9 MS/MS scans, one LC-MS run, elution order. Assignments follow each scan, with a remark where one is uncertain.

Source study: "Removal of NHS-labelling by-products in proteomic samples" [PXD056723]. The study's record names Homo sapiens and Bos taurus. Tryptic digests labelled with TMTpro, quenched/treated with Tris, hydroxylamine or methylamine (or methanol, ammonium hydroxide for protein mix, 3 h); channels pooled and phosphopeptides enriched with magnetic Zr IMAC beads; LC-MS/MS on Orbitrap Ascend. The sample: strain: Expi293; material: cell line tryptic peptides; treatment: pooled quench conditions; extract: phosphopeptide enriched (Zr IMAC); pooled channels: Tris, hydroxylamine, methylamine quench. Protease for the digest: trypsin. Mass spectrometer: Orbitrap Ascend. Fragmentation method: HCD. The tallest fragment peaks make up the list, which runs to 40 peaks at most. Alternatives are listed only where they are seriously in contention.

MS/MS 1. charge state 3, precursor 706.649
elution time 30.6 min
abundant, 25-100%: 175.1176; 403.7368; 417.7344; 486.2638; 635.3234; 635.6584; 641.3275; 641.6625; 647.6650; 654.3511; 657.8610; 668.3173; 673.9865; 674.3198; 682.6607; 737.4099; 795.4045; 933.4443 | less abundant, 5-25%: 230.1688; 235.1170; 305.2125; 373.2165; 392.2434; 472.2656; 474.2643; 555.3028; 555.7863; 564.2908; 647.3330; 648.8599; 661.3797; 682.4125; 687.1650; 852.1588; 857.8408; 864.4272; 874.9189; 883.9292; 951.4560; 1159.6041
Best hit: [TMTpro]-SYIS[Phospho]PHSS[Phospho]PSHTPTR
Certainty: 0.98
Peak identities:
y1	175.1176
y3	373.2165
y4	474.2643
y7	795.4045
b1	392.2434
b2	555.3028
y8-H3PO4	864.4272
y9-H3PO4	951.4560
b4-H3PO4	737.4099
b6-H3PO4²⁺	486.2638
precursor-H3PO4³⁺	673.9865
intact tag	305.2125
precursor-H3PO4³⁺ 13C	674.3198

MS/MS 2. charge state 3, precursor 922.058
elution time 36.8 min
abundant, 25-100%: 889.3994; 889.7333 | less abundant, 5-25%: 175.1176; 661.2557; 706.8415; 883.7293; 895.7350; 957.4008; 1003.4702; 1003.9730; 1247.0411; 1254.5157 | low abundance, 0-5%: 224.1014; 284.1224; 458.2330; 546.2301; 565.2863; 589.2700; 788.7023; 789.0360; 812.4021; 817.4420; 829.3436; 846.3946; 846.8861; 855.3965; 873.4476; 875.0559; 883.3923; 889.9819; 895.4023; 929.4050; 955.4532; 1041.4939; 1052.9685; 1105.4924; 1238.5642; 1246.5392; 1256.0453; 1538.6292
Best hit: [Acetyl]-MESRDPAQPMS[Phospho]PGEATQSGARPADR
Certainty: 0.90
Peak identities:
y1	175.1176
y4	458.2330
y11²⁺	565.2863
y14²⁺	706.8415
b4	546.2301
b5	661.2557
b7	829.3436
b8	957.4008
y8-NH3	812.4021
y10-NH3	1041.4939
y17-H3PO4²⁺	855.3965
y20-H3PO4²⁺	1003.4702
b11-H3PO4	1254.5157
b24-H3PO4²⁺	1246.5392
a8	929.4050
precursor-H3PO4³⁺	889.3994
internal-DPA	284.1224
precursor-H3PO4³⁺ 13C	889.7333
y20-H3PO4²⁺ 13C	1003.9730
b24-H3PO4²⁺ 13C	1247.0411

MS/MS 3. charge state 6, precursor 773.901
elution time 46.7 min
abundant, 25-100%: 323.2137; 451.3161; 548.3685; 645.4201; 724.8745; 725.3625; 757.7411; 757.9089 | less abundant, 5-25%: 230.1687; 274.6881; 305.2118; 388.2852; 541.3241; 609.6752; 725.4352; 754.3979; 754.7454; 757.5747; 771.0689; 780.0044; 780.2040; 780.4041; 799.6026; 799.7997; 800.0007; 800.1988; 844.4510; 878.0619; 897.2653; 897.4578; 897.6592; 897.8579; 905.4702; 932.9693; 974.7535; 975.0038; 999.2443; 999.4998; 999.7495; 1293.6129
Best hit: [TMTpro]-DAASK[TMTpro]PSGEGSFSK[TMTpro]PGDGGS[Phospho]PSK[TMTpro]PSDHEPPK[TMTpro]
Certainty: 0.25
Also possible: [TMTpro]-DAASK[TMTpro]PSGEGSFSK[TMTpro]PGDGGSPSK[TMTpro]PS[Phospho]DHEPPK[TMTpro], probability 0.25; [TMTpro]-DAASK[TMTpro]PSGEGSFSK[TMTpro]PGDGGSPS[Phospho]K[TMTpro]PSDHEPPK[TMTpro], probability 0.10; [TMTpro]-DAASK[TMTpro]PSGEGS[Phospho]FSK[TMTpro]PGDGGSPSK[TMTpro]PSDHEPPK[TMTpro], probability 0.10
Same sequence; the site is what is uncertain.
Peak identities, taking the likeliest candidate:
y1	451.3161
y2	548.3685
y2²⁺	274.6881
y3	645.4201
y3²⁺	323.2137
y11³⁺	609.6752
b5²⁺	541.3241
b14³⁺	754.7454
b17³⁺	844.4510
b22³⁺	999.4998
precursor-H3PO4⁶⁺	757.5747
precursor-NH3⁶⁺	771.0689
intact tag	305.2118
precursor-H3PO4⁶⁺ 13C	757.7411
precursor-H3PO4⁶⁺ 13C2	757.9089

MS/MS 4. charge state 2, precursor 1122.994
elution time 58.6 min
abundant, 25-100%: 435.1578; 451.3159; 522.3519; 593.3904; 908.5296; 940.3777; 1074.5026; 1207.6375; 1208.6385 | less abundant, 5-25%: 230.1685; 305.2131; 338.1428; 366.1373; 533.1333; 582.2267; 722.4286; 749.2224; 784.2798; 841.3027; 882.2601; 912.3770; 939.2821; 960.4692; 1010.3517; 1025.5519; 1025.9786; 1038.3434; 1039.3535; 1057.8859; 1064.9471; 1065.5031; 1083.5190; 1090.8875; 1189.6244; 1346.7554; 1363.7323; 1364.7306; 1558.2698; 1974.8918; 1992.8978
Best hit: [Acetyl]-ADHS[Phospho]FSDGVPSDSVEAAK[TMTpro]
Certainty: 0.99
Peak identities:
y1	451.3159
y2	522.3519
y3	593.3904
y4	722.4286
y6	908.5296
y9	1207.6375
y11	1363.7323
b3	366.1373
b4	533.1333
b7	882.2601
b8	939.2821
b9	1038.3434
y9-H2O	1189.6244
b4-H3PO4	435.1578
b5-H3PO4	582.2267
b6-H2O	749.2224
b7-H3PO4	784.2798
b8-H3PO4	841.3027
b9-H3PO4	940.3777
a3	338.1428
a9	1010.3517
intact tag	305.2131
b9 13C	1039.3535
y9 13C	1208.6385

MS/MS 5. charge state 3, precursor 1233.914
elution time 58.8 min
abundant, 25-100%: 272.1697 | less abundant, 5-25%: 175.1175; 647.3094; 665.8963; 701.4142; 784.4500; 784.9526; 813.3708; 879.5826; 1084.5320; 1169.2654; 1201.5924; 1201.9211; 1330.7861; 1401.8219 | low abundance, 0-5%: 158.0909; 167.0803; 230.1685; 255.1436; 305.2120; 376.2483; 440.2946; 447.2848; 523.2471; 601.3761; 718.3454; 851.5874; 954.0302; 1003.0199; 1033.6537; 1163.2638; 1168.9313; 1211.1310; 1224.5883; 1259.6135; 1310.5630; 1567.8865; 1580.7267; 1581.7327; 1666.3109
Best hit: [TMTpro]-AAK[TMTpro]PGPAEAPS[Phospho]PTASPSGDAS[Phospho]PPATAPYDPR
Certainty: 0.85
Also possible: [TMTpro]-AAK[TMTpro]PGPAEAPSPTAS[Phospho]PSGDAS[Phospho]PPATAPYDPR, probability 0.05
Same sequence; the site is what is uncertain.
Peak identities, taking the likeliest candidate:
y1	175.1175
y2	272.1697
y5	647.3094
y6	718.3454
y10	1084.5320
b1	376.2483
b2	447.2848
b3	879.5826
b3²⁺	440.2946
b5	1033.6537
b7²⁺	601.3761
b8	1330.7861
b8²⁺	665.8963
b9	1401.8219
b9²⁺	701.4142
y1-NH3	158.0909
y2-NH3	255.1436
y12-H3PO4	1224.5883
y16-H3PO4	1580.7267
b11-H3PO4	1567.8865
b11-H3PO4²⁺	784.4500
b21-H3PO4²⁺	1259.6135
a3	851.5874
internal-PGPAEA	523.2471
intact tag	305.2120
b11-H3PO4²⁺ 13C	784.9526
y16-H3PO4 13C	1581.7327

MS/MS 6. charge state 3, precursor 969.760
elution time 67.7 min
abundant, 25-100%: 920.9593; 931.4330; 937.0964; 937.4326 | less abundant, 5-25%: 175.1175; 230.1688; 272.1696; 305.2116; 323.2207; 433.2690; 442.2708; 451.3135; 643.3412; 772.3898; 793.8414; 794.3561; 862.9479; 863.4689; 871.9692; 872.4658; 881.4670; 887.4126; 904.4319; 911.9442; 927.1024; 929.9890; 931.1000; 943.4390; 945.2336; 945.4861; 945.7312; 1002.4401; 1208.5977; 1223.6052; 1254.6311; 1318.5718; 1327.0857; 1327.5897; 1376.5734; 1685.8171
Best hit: [TMTpro]-QFSIQAEDERES[Phospho]TDDESNPLGR
Certainty: 0.55
Also possible: [TMTpro]-QFSIQAEDEREST[Phospho]DDESNPLGR, probability 0.35
Same sequence; the site is what is uncertain.
Peak identities, taking the likeliest candidate:
y1	175.1175
y4	442.2708
y6	643.3412
y7	772.3898
y8	887.4126
y9	1002.4401
b1	433.2690
b8	1223.6052
y14-H3PO4²⁺	793.8414
b13-H3PO4²⁺	904.4319
precursor-H3PO4³⁺	937.0964
intact tag	305.2116
precursor-H3PO4³⁺ 13C	937.4326

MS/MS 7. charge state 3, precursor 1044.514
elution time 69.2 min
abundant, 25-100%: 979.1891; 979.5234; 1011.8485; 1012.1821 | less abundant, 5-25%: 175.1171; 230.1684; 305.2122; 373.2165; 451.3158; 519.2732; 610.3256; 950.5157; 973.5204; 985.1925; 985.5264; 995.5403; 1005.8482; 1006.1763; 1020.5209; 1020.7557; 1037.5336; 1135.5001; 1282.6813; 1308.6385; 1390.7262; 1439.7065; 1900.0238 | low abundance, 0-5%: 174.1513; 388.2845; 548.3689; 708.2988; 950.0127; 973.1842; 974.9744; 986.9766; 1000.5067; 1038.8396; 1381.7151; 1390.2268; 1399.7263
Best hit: [TMTpro]-K[TMTpro]LEESASFESLS[Phospho]PSSRPAS[Phospho]PTR
Certainty: 0.40
Also possible: [TMTpro]-K[TMTpro]LEES[Phospho]ASFESLSPSSRPAS[Phospho]PTR, probability 0.05
Same sequence; the site is what is uncertain.
Peak identities, taking the likeliest candidate:
y1	175.1171
y3	373.2165
y6	708.2988
y6-H3PO4	610.3256
y10-H3PO4	1037.5336
y10-H3PO4²⁺	519.2732
b12-H3PO4²⁺	950.0127
precursor-H3PO4³⁺	1011.8485
precursor-NH3³⁺	1038.8396
intact tag	305.2122
b12-H3PO4²⁺ 13C	950.5157
precursor-H3PO4³⁺ 13C	1012.1821

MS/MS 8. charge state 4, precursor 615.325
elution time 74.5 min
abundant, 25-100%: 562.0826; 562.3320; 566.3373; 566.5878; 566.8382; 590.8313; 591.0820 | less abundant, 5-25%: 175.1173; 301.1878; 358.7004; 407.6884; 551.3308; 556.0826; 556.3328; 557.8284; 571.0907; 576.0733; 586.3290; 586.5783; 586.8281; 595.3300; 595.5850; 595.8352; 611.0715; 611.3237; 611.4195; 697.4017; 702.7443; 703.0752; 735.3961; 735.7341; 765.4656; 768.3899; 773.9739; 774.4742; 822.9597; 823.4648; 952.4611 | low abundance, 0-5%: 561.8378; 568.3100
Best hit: [TMTpro]-RAS[Phospho]DSLSARPS[Phospho]VRPLLLR
Certainty: 0.25
Also possible: [TMTpro]-RAS[Phospho]DSLS[Phospho]ARPSVRPLLLR, probability 0.20; [TMTpro]-RAS[Phospho]DS[Phospho]LSARPSVRPLLLR, probability 0.10
Same sequence; the site is what is uncertain.
Peak identities, taking the likeliest candidate:
y1	175.1173
y5	611.4195
y14²⁺	822.9597
b4²⁺	407.6884
y14-H3PO4²⁺	773.9739
b3-H3PO4²⁺	301.1878
b4-H3PO4²⁺	358.7004
precursor-H3PO4⁴⁺	590.8313
precursor-NH3⁴⁺	611.0715
precursor-H3PO4⁴⁺ 13C	591.0820
precursor-NH3⁴⁺ 13C	611.3237
y14-H3PO4²⁺ 13C	774.4742
y14²⁺ 13C	823.4648

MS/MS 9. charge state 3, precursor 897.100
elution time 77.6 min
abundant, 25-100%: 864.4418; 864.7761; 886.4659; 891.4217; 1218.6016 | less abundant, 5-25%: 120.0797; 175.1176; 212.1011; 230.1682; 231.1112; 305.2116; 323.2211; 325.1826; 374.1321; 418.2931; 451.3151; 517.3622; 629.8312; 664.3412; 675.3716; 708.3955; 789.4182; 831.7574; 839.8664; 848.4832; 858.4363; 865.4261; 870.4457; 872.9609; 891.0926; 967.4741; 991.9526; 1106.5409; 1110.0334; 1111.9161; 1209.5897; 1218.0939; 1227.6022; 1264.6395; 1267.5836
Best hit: [TMTpro]-LVHSGSGC[Carbamidomethyl]RS[Phospho]PSLGSDLTFATR
Certainty: 0.85
Peak identities:
y1	175.1176
y6	708.3955
y9	967.4741
y12	1264.6395
b1	418.2931
b2	517.3622
b9²⁺	629.8312
b10-H3PO4²⁺	664.3412
precursor-H3PO4³⁺	864.4418
precursor-H2O³⁺	891.0926
precursor-NH3³⁺	891.4217
imm F	120.0797
intact tag	305.2116
precursor-H3PO4³⁺ 13C	864.7761